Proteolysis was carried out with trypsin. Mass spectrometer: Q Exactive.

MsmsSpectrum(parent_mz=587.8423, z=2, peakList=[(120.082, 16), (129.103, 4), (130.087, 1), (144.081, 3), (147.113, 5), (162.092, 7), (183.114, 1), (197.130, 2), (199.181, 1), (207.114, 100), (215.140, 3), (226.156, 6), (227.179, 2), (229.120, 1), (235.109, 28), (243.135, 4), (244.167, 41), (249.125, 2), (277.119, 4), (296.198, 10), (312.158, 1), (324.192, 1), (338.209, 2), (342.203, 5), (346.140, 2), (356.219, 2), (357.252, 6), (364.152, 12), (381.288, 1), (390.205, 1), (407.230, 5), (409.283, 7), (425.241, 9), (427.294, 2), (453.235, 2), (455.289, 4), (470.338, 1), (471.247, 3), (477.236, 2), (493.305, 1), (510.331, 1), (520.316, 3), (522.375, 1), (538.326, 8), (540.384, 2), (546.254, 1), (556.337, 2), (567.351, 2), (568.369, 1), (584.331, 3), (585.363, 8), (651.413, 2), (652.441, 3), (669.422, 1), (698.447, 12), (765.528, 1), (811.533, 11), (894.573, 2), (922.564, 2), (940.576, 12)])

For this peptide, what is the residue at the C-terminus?
Lysine, K.

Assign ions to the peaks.
147.11 = y1 +K | 244.17 = y2 +P | 357.25 = y3 +L | 470.34 = y4 +L | 585.36 = y5 +S[+27.9949] | 698.45 = y6 +L | 811.53 = y7 +L | 940.58 = y8 +E | 235.11 = b2 +SF | 364.15 = b3 +E | 477.24 = b4 +L | 129.10 = y1-H2O | 130.09 = y1-NH3 | 226.16 = y2-H2O | 567.35 = y5-H2O | 922.56 = y8-H2O | 346.14 = b3-H2O | 207.11 = a2 | 215.14 = internal EL-CO | 229.12 = internal LS[+27.9949] | 243.14 = internal EL | 249.13 = internal FE-CO | 277.12 = internal FE | 324.19 = internal LLS[+27.9949]-H2O | 338.21 = internal ELL-H2O | 342.20 = internal LLS[+27.9949] | 356.22 = internal ELL | 390.21 = internal FEL | 455.29 = internal LLS[+27.9949]L | 471.25 = internal ELLS[+27.9949] | 120.08 = imm F

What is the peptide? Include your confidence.
SFELLS[+27.9949]LLPK, probability 90%